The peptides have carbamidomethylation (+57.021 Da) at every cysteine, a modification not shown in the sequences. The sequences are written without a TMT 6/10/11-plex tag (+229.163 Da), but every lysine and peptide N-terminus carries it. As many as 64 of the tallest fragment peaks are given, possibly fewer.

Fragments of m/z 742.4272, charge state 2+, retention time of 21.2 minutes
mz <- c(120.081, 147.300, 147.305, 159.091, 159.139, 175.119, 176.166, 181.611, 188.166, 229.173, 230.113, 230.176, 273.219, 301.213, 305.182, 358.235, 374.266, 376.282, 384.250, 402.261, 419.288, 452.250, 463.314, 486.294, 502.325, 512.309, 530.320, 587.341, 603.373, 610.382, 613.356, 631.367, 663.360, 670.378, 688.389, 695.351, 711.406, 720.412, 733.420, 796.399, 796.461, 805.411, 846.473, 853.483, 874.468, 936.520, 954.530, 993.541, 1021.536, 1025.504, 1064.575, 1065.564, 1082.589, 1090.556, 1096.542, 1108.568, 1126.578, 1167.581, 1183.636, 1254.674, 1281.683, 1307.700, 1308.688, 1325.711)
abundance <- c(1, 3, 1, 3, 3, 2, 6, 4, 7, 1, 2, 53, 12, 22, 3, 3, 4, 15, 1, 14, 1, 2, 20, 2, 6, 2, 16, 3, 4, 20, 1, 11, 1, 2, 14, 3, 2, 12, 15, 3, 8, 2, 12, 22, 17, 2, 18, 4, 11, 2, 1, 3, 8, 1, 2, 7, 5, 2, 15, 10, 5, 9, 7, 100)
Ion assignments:
376.282	y1
463.314	y2
610.382	y3
796.461	y4
853.483	y5
954.530	y6
1082.589	y7
1183.636	y8
301.213	b1
402.261	b2
530.320	b3
631.367	b4
688.389	b5
874.468	b6
1021.536	b7
1108.568	b8
936.520	y6-H2O
1064.575	y7-H2O
1065.564	y7-NH3
384.250	b2-H2O
512.309	b3-H2O
613.356	b4-H2O
670.378	b5-H2O
1090.556	b8-H2O
273.219	a1
374.266	a2
502.325	a3
603.373	a4
846.473	a6
993.541	a7
733.420	precursor-H2O²⁺
230.113	int(TQ)
120.081	imm. F
159.091	imm. W
Interpretation: ATQTGWFSK [firm, 99%]
Formula: C63[13C]8H108N14[15N]2O18
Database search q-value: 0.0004
Protein match: Periplasmic chaperone PpiD (ppiD, P0ADY1)
Species: Escherichia coli

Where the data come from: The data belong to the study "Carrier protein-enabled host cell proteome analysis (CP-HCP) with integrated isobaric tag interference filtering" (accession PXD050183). Sample origin: Escherichia coli. Cleaved with trypsin. Note that the data were acquired on Orbitrap Fusion with HCD fragmentation.